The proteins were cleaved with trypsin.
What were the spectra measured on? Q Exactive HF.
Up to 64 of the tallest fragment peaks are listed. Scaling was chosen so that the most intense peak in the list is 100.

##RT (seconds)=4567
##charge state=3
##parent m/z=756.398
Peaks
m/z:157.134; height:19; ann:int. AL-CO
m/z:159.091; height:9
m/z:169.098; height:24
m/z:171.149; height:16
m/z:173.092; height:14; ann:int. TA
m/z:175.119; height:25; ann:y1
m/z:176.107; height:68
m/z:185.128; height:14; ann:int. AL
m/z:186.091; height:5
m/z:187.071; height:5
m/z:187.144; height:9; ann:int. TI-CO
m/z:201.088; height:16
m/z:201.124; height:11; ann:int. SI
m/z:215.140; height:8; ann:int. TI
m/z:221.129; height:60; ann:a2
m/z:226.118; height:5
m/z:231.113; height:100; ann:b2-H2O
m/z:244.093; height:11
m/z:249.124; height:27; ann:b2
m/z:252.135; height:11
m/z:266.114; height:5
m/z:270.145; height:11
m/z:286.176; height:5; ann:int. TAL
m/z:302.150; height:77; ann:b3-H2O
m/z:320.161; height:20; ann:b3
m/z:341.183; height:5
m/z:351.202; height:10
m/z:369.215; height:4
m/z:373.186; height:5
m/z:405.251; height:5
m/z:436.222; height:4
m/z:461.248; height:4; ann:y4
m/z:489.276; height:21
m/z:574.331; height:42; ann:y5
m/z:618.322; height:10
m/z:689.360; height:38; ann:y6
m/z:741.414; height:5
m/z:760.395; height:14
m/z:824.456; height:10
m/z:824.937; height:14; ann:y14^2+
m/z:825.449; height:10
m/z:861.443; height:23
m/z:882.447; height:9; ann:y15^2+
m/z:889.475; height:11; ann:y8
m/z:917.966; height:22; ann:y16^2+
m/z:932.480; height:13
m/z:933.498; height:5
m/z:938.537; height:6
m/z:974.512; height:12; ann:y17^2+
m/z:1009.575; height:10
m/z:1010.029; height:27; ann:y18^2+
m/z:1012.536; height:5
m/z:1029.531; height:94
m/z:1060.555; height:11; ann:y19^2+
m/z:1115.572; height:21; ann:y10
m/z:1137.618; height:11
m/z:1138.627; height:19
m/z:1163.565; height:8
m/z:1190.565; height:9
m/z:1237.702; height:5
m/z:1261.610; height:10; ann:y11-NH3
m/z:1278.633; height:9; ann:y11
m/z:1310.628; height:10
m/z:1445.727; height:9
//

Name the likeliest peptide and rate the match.
* FTALADTIRYPESIDLQGTR - strong
Looks chimeric with: EGPLGKELLAEVPATAAEGSGLR, charge 3, m/z 755.74; its peaks: b2 187.07, y5 489.28, y6 618.32, y8 760.40, b8 824.46, y9 861.44, y10 932.48, y11 1029.53, b11 1137.62